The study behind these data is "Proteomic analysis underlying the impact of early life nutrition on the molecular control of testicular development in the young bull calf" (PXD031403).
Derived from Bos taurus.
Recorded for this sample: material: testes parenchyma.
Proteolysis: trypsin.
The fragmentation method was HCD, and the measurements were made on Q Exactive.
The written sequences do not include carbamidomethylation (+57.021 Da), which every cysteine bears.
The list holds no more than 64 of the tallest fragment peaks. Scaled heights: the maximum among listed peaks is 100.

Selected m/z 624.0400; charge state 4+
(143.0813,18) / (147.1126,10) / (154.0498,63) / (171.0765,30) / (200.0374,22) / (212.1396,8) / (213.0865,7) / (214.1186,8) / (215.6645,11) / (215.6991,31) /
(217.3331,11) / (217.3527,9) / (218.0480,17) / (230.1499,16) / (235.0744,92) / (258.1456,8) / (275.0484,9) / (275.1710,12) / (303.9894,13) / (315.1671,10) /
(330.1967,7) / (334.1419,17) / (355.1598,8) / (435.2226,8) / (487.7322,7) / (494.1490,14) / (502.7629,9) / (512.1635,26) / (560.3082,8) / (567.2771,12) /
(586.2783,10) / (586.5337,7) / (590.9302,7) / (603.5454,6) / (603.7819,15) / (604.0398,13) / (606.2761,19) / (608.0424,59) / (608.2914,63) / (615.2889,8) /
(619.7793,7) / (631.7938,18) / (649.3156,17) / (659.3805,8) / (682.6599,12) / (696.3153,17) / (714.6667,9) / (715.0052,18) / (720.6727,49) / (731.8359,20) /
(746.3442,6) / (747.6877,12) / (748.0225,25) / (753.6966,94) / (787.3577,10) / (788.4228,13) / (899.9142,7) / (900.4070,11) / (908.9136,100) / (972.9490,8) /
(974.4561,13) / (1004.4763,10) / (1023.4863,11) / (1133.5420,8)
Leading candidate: SM(+15.99)VNTKPEQAEEESEEVREQK [confident, 99%]
Mods: oxidation on M2
Chemical formula: C100H165N29O43S
Mass error: -1.1 ppm
Explained intensity: 63%
Cleavages seen: 14 of 20
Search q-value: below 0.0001
Protein match: Hsp90 co-chaperone Cdc37 (CDC37, Q5EAC6)
Position in protein: 129-149
Organism: Bos taurus
Precursor neutral mass: 2492.131 Da
Order not shown by the fragments: S1-M2, P7-Q9, E13-E15, R18-E19
Annotated peaks: y1 at 147.1126, y2 at 275.1710, y4 at 560.3082, y5 at 659.3805, y5^2 at 330.1967, y6 at 788.4228, y9 at 1133.5420, y9^2 at 567.2771, y10^2 at 631.7938, y11^2 at 696.3153, y12^2 at 731.8359, y15^2 at 908.9136, y15^3 at 606.2761, y16^2 at 972.9490, y17^2 at 1023.4863, y17^3 at 682.6599, y18^3 at 720.6727, y19^3 at 753.6966, b2 at 235.0744, b3 at 334.1419, y2-NH3 at 258.1456, y13-NH3^2 at 787.3577, y15-H2O^2 at 899.9142, y15-NH3^2 at 900.4070, b2-CH4SO at 171.0765, p-CH4SO^4 at 608.0424, p-NH3^4 at 619.7793, int(TK-H2O) at 212.1396, int(VN) at 214.1186, int(TK) at 230.1499, int(VNT) at 315.1671, int(PEQ) at 355.1598, p-CH4SO^4 13C at 608.2914